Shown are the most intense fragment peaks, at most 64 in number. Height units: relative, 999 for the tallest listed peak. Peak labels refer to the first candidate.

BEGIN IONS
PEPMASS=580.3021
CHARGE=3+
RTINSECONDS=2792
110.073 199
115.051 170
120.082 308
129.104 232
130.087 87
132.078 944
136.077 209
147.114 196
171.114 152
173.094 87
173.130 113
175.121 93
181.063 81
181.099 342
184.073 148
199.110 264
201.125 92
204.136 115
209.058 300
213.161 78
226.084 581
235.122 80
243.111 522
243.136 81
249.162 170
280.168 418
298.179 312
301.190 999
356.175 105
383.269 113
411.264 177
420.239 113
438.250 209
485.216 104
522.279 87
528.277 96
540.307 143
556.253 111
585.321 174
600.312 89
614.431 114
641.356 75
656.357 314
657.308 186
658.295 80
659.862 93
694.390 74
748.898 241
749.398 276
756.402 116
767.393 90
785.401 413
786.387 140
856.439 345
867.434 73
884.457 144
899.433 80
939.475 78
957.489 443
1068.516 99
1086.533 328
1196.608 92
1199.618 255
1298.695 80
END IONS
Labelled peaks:
147.114,y1 +K
204.136,y2 +G
301.190,y3 +P
438.250,y4 +H
585.321,y5 +F
656.357,y6 +A
785.401,y7 +E
856.439,y8 +A
957.489,y9 +T
1086.533,y10 +E
1199.618,y11 +L
600.312,y11^2
1298.695,y12 +V
748.898,y14^2 +PT
243.111,b2 +NQ
129.104,y1-H2O
130.087,y1-NH3
420.239,y4-H2O
767.393,y7-H2O
939.475,y9-H2O
1068.516,y10-H2O
226.084,b2-NH3
171.114,internal PT-CO
173.094,internal TA
173.130,internal TV-CO
181.099,internal PT-H2O
199.110,internal PT
201.125,internal TV
213.161,internal VL
235.122,internal HP
243.136,internal LE
280.168,internal PTV-H2O
298.179,internal PTV
356.175,internal AFH
411.264,internal PTVL
485.216,internal EAFH
540.307,internal PTVLE
641.356,internal PTVLET
110.073,immonium H
120.082,immonium F
749.398,y14^2 isotope
Proposed peptides:
1. NQPTVLETAEAFHPGK - 99%
Modified residues: none; Theoretical neutral mass: 1737.8686 Da; Precursor mass error: +9.1 ppm; Protein match: Kelch domain-containing protein 8A (KLHDC8A, Q8IYD2)

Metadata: Sample: Homo sapiens. The data were collected using HCD fragmentation.